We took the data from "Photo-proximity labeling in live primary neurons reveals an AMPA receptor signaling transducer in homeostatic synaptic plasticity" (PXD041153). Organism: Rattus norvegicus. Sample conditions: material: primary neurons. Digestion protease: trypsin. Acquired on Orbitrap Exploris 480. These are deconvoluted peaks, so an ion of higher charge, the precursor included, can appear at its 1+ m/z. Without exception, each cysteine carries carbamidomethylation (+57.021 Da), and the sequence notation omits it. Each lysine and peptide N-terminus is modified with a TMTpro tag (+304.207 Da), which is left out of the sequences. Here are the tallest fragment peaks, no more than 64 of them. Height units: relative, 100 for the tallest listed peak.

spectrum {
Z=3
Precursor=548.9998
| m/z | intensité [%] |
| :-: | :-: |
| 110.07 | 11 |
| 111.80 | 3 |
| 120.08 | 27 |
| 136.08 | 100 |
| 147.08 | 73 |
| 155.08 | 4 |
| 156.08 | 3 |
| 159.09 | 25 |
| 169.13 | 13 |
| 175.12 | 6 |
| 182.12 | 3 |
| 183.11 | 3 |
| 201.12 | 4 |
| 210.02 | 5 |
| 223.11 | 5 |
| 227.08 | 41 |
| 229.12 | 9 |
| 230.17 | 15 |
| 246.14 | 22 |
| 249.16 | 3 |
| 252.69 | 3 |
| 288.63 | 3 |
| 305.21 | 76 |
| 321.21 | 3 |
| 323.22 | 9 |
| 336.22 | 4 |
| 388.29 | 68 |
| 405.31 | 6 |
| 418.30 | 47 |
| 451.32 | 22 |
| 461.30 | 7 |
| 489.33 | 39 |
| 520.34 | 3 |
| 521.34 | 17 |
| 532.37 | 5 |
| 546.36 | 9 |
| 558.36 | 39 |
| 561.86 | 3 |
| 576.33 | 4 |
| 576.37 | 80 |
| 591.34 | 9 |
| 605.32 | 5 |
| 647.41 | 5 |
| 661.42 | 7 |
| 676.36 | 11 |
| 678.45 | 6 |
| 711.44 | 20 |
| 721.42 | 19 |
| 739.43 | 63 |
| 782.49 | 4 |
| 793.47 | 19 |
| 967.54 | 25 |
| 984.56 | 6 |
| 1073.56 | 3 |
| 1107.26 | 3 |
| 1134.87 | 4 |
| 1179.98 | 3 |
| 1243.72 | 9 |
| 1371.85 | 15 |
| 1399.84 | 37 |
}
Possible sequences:
#1 LASYLDKVQ | 0.99
Mods: only the fixed ones; Molecular formula: C63[13C]14H127N13[15N]4O21; Calculated mass: 1643.9744 Da; Error: +2.0 ppm; Explained intensity: 64%; Bond coverage: 8 of 8; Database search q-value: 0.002; Protein: Keratin, type I cytoskeletal 9 (KRT9, P35527); Species: Homo sapiens; Specificity: one end was not made by the enzyme; Order taken from the database: none
Fragment matches: 136.08 (immonium Y); 147.08 (y1); 229.12 (y2-NH3); 246.14 (y2); 305.21 (tag ion); 418.30 (b1); 489.33 (b2); 532.37 (internal KV); 558.36 (b3-H2O); 576.37 (b3); 647.41 (internal DKV); 661.42 (y3-NH3); 678.45 (y3); 711.44 (a4); 721.42 (b4-H2O); 739.43 (b4); 793.47 (y4); 967.54 (b6); 1371.85 (a7); 1399.84 (b7)